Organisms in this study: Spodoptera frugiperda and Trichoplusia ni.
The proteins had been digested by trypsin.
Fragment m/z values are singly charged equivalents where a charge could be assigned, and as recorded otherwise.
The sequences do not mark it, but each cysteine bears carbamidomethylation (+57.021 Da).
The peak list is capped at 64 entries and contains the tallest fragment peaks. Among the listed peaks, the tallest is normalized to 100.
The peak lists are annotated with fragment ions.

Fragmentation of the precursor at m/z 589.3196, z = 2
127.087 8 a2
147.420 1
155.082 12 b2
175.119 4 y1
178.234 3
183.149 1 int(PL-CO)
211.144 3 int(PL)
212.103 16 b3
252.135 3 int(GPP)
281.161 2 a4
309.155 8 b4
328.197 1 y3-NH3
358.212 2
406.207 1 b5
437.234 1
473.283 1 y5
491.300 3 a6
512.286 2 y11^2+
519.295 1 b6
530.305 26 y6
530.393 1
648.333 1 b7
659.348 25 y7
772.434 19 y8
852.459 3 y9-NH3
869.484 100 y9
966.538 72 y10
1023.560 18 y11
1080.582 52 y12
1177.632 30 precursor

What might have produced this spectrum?
PGGPPLEGGAGLR, confident, 99%